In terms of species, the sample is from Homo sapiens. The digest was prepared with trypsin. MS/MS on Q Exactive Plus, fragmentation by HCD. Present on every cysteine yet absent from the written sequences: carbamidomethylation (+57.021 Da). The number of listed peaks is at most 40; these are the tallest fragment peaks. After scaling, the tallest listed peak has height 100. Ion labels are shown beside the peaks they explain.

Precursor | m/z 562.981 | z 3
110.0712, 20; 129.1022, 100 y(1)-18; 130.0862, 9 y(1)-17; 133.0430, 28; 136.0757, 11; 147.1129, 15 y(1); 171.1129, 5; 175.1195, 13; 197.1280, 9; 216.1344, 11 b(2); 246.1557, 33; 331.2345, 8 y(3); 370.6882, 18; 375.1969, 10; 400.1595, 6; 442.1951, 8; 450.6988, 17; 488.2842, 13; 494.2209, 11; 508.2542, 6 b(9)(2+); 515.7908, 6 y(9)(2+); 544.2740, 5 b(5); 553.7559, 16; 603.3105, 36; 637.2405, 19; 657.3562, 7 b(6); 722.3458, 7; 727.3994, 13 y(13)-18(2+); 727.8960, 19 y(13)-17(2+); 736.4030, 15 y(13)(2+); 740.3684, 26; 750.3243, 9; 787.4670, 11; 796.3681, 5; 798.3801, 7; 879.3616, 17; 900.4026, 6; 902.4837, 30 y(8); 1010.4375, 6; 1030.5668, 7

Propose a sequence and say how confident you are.
SKQEALKN[+0.9840]DLVEALK (secure, 98%)

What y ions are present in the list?
y1, y3, y8, y9 and y13.

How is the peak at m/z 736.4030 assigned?
For m/z 736.4030, the assignment is y(13)(2+): the last 13 residues (QEALKNDLVEALK), charge 2+.

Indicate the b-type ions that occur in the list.
b2, b5, b6 and b9.